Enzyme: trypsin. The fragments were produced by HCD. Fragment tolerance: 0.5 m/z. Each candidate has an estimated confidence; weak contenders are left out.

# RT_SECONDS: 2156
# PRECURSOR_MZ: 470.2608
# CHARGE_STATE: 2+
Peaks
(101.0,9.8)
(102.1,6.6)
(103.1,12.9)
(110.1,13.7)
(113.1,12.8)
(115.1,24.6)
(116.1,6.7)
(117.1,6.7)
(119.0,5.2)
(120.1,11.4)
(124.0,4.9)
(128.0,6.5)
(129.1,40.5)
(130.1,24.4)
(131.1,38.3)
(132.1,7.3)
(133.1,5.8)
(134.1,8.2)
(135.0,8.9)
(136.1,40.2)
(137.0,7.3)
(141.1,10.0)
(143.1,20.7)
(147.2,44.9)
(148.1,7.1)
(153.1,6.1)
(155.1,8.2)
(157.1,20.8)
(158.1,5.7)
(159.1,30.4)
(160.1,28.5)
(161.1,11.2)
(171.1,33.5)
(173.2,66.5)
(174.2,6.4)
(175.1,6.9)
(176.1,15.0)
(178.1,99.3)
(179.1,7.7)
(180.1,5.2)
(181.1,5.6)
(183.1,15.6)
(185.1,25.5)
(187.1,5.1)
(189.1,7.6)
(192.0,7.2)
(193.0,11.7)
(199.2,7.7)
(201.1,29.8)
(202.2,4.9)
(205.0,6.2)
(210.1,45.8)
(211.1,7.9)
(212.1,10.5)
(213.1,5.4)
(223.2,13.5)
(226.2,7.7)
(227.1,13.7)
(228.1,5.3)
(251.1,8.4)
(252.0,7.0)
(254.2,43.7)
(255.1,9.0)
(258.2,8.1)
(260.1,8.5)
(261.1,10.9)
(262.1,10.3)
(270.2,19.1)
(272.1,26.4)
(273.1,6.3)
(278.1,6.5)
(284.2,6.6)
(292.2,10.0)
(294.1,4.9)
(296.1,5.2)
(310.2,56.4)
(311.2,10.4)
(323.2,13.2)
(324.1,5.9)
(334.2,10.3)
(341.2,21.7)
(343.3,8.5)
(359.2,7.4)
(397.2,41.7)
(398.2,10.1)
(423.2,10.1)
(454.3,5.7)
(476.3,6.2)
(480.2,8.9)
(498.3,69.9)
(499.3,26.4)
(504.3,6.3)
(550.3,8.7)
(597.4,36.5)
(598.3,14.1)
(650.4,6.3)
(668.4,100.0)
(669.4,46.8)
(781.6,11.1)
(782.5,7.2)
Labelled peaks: 147.2: y1 +K, 310.2: y2 +Y, 397.2: y3 +S, 498.3: y4 +T, 597.4: y5 +V, 668.4: y6 +A, 781.6: y7 +L, 159.1: b2 +AS, 272.1: b3 +L, 343.3: b4 +A, 129.1: y1-H2O, 292.2: y2-H2O, 650.4: y6-H2O, 141.1: b2-H2O, 254.2: b3-H2O, 131.1: a2, 136.1: imm. Y, 398.2: y3 iso1, 499.3: y4 iso1, 598.3: y5 iso1, 669.4: y6 iso1, 782.5: y7 iso1
Proposed sequence: ASLAVTSYK
Match confidence: 99%
PTMs: none | Monoisotopic mass: 938.5073 Da | Explained intensity: 42% | Backbone bonds with an ion: 7 of 8 | Precursor neutral mass: 938.507 Da | Order taken from the database: A1-S2